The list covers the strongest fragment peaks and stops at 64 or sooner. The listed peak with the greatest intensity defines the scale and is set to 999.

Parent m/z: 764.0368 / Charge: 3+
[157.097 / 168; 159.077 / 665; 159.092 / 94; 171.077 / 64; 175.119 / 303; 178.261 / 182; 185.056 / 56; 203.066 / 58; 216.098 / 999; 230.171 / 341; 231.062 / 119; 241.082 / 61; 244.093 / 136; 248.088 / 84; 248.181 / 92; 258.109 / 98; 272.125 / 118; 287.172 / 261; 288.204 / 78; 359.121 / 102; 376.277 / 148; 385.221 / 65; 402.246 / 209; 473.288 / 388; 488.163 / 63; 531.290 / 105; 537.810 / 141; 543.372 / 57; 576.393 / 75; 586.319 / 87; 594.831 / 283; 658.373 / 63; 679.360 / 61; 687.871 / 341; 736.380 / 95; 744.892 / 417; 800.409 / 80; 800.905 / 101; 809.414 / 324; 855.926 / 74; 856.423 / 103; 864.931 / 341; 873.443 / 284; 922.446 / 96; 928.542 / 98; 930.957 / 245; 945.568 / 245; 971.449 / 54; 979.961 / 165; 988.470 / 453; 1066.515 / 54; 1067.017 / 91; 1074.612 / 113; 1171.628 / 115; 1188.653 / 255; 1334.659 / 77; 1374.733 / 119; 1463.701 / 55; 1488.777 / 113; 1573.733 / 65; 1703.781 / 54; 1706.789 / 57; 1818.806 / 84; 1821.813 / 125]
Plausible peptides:
1. SAGVDDQENWNEGK(+229.16)ENIR (99%)
Mods: a TMT 6/10/11-plex tag on K14 | Formula: C92[13C]4H149N28[15N]O36 | Mass error: +2.7 ppm | Explained intensity: 83% | Cleavages seen: 15 of 17 | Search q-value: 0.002
Fragment ions: 157.097 -> GV internal; 159.077 -> b2; 159.092 -> imm(W); 175.119 -> y1; 203.066 -> DD-CO internal; 216.098 -> b3; 230.171 -> intact tag; 231.062 -> DD internal; 244.093 -> DQ internal; 258.109 -> QE internal; 272.125 -> GVD internal; 288.204 -> y2; 359.121 -> DDQ internal; 385.221 -> y3-NH3; 402.246 -> y3; 473.288 -> y6^2+; 488.163 -> DDQE internal; 531.290 -> y4; 537.810 -> y7^2+; 586.319 -> y8-NH3^2+; 594.831 -> y8^2+; 658.373 -> NEGK(+229.16) internal; 679.360 -> y9-NH3^2+; 687.871 -> y9^2+; 736.380 -> y10-NH3^2+; 744.892 -> y10^2+; 800.409 -> y11-H2O^2+; 800.905 -> y11-NH3^2+; 809.414 -> y11^2+; 864.931 -> y12-NH3^2+; 873.443 -> y12^2+; 922.446 -> y13-NH3^2+; 928.542 -> y6-NH3; 930.957 -> y13^2+; 945.568 -> y6; 979.961 -> y14-NH3^2+; 988.470 -> y14^2+; 1066.515 -> y16^2+; 1067.017 -> y16^2+ 13C; 1074.612 -> y7; 1171.628 -> y8-NH3; 1188.653 -> y8; 1374.733 -> y9; 1488.777 -> y10

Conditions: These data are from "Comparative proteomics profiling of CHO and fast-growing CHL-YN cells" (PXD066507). The sample originates from Cricetulus griseus. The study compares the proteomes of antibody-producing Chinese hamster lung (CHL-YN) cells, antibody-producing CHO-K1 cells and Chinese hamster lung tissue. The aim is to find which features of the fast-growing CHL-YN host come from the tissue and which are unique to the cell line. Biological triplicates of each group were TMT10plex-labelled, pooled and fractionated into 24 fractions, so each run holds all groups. Sample details: tmt channels: CHO-K1-IgG cells, CHL-YN-IgG cells, lung tissue (triplicates); fraction: 24. Proteins were cut into peptides with trypsin. Mass spectrometer Orbitrap Fusion Lumos, fragmentation HCD.